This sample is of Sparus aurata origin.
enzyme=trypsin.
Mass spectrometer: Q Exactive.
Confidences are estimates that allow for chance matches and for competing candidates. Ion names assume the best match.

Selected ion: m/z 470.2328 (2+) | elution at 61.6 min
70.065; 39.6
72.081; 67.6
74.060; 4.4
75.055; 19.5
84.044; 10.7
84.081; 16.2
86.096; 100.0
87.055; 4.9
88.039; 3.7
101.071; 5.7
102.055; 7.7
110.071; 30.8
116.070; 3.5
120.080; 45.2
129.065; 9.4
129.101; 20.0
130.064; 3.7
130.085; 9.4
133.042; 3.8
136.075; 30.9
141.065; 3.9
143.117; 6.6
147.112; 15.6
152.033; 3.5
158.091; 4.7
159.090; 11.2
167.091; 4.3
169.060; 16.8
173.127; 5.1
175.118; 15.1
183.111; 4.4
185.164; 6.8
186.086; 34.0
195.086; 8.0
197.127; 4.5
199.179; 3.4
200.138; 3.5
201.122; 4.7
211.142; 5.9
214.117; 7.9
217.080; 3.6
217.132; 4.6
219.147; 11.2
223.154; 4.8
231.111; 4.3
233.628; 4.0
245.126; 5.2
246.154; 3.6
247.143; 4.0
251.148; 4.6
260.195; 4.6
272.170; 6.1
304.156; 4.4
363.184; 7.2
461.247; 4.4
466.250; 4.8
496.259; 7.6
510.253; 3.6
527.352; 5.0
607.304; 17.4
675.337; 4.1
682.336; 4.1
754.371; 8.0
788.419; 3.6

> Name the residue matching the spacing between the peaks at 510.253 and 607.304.
Subtraction gives 97.051, which matches the residue mass of proline (P) (97.053).

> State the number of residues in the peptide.
Residue count: 8.

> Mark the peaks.
  70.065 immonium P
  84.044 immonium E-H2O
  84.081 immonium K-NH3
  101.071 immonium Q
  102.055 immonium E
  120.080 immonium F
  129.101 y1-H2O
  130.085 y1-NH3
  147.112 y1
  158.091 a2
  169.060 b2-NH3
  186.086 b2
  304.156 y5++
  363.184 y3
  510.253 y4
  607.304 y5
  754.371 y6

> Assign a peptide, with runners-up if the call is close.
#1 GQFPFSEK: very high